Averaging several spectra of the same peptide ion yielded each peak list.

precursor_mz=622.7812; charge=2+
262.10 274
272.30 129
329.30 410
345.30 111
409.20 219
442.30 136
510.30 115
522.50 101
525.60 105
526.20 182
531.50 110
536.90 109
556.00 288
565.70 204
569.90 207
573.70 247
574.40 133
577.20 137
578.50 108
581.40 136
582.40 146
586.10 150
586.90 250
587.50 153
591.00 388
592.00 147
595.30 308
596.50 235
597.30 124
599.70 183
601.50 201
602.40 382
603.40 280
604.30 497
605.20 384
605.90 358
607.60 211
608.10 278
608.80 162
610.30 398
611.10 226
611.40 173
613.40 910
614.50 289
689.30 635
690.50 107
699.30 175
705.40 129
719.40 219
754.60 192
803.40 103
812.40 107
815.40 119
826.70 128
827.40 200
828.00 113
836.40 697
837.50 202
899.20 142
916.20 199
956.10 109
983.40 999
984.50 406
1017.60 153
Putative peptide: NM[+15.9949]FFSC[+57.0215]LGPR, secure
Mods: oxidation on M2 and carbamidomethylation on C6 | Elemental formula: C54H81N15O15S2 | Cleavages seen: 7 of 9 | Taxon: Schizosaccharomyces pombe
Peak annotations:
272.30,y2+
329.30,y3+
442.30,y4+
602.40,y5+
689.30,y6+
345.30,y6++
836.40,y7+
983.40,y8+
262.10,b2+
409.20,b3+
803.40,b6+
916.20,b7+
613.40,p-H2O++
837.50,y7+ isotope
984.50,y8+ isotope

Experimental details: The analysed material came from Schizosaccharomyces pombe. Ions fragmented via CID. MS2 resolution: low (0.5 m/z tolerance).